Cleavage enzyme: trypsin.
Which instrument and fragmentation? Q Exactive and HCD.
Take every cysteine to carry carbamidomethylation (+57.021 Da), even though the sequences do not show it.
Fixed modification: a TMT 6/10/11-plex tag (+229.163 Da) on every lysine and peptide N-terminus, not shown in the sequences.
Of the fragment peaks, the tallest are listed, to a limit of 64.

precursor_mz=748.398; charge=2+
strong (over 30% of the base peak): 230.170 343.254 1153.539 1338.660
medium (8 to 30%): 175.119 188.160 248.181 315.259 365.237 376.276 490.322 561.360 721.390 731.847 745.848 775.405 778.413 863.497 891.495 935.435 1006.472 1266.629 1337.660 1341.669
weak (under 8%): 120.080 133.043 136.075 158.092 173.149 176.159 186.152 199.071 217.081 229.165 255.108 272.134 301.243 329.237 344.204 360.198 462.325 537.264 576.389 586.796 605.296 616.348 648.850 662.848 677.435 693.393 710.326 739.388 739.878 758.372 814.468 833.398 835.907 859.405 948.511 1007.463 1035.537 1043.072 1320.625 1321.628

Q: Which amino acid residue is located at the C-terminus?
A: Arginine (R)

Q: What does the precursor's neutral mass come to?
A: Neutral mass = 2 × (m/z − 1.00728) = 1494.781 Da.

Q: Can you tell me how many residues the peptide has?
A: 12 residues in total.

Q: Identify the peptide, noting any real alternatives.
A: LFACGIGSTANR [firm]

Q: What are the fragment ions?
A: F immonium 120.080, C(cam) immonium 133.043, y1-NH3 158.092, y1 175.119, whole tag 230.170, y2-NH3 272.134, a1 315.259, b1 343.254, y3 360.198, a2 462.325, b2 490.322, b3 561.360, y6 605.296, a4 693.393, b4 721.390, precursor-H2O++ 739.388, precursor-NH3++ 739.878, y8-NH3 758.372, y8 775.405, b5 778.413, a6 863.497, b6 891.495, y9 935.435, b7 948.511, y10 1006.472, y11 1153.539

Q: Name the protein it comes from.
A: Protein mono-ADP-ribosyltransferase PARP4 (PARP4, Q9UKK3), residues 999 to 1010.

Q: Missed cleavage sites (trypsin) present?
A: No missed cleavages.

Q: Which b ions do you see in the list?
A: b1, b2, b3, b4, b5, b6 and b7.